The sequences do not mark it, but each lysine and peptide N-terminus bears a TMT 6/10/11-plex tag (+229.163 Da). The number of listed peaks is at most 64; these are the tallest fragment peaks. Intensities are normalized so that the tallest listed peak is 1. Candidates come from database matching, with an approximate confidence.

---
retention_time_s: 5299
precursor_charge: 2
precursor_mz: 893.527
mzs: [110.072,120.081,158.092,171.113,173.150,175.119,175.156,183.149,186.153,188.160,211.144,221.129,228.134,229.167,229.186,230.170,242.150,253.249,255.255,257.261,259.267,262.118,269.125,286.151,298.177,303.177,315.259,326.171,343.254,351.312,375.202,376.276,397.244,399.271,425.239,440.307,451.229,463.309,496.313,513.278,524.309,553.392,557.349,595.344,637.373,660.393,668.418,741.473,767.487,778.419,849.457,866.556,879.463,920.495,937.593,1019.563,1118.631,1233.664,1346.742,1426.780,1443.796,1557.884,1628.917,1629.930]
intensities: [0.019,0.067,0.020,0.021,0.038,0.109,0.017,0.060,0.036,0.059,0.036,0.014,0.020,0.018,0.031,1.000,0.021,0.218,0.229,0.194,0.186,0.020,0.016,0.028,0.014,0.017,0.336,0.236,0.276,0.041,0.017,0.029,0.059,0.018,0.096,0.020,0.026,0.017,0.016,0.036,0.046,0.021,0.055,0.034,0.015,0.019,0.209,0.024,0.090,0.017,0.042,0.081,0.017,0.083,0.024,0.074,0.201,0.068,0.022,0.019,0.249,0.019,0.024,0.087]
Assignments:
120.081: Imm-F
158.092: y1-NH3
171.113: int(VA)
175.119: y1
183.149: int(PL-CO)
211.144: int(PL)
228.134: int(NL)
230.170: tag ion
242.150: int(LQ)
262.118: int(FN)
286.151: y2-NH3
303.177: y2
315.259: a1
326.171: int(PLD)
343.254: b1
375.202: int(FNL)
425.239: int(PLDV)
440.307: b2
513.278: y4-NH3
524.309: int(PLDVV)
553.392: b3
595.344: int(PLDVVA)
668.418: b4
767.487: b5
778.419: y6
849.457: y7
866.556: b6
920.495: y8
937.593: b7
1019.563: y9
1118.631: y10
1233.664: y11
1346.742: y12
1426.780: y13-NH3
1443.796: y13
Proposed peptide: LPLDVVAATFNLQR (0.99)
PTMs: only the fixed ones | Calculated monoisotopic mass: 1785.0352 Da | Explained intensity: 71% | Bonds covered: 10 of 13 | Order not fixed by the main ion series: T9-L12

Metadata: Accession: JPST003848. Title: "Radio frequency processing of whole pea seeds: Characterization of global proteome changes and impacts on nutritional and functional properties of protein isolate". Derived from Lathyrus oleraceus subsp. oleraceus. The sample: material: seed protein isolate. The enzyme used for digestion was trypsin. Instrument for these spectra: Q Exactive.